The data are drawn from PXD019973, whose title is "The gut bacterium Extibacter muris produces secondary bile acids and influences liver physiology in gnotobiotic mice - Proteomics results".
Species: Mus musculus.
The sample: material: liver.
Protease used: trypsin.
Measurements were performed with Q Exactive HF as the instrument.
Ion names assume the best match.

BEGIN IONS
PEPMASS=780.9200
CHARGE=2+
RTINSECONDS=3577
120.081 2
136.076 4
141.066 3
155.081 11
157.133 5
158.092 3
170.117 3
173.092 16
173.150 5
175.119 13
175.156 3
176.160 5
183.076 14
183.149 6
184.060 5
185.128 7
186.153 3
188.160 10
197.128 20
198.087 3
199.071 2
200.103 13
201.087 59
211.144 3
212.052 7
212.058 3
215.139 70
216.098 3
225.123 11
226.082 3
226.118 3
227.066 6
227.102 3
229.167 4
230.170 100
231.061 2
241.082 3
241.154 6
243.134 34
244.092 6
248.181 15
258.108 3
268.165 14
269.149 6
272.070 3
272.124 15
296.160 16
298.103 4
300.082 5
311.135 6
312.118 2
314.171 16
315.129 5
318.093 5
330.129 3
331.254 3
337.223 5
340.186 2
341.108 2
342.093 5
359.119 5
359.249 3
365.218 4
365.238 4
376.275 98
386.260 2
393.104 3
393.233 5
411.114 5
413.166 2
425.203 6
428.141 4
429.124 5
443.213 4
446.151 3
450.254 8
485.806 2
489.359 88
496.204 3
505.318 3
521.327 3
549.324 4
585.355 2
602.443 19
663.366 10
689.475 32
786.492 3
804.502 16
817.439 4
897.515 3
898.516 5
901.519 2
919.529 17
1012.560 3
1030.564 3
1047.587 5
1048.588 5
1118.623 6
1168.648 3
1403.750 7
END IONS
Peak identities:
cleaved tag: 230.170
y1: 376.275
y2: 489.359
a2: 215.139
int AE: 201.087
b2: 243.134
y4: 689.475
y3: 602.443
y6: 919.529
b3: 314.171
y5: 804.502
b3-H2O: 296.160
int AE-CO: 173.092
int AEA: 272.124
int AE-H2O: 183.076
int AQ: 200.103
b2-H2O: 225.123
int LA: 185.128
int QD: 244.092
b4-H2O: 425.203
y8: 1118.623
int LA-CO: 157.133
int AQD: 315.129
int DDS-H2O: 300.082
int QDD: 359.119
y7+i: 1048.588
int DDS: 318.093
y7: 1047.587
b4: 443.213
y7-NH3: 1030.564
int QDDS: 446.151
int QD-CO: 216.098
y1-NH3: 359.249
y5-H2O: 786.492
int DD: 231.061
y6-H2O: 901.519
Candidate peptides:
* ELAEAQDDSILK(tmt), 0.99
Backbone bonds with an ion: 10 of 11
Protein match: ATP synthase F(0) complex subunit e, mitochondrial (Atp5me, Q06185)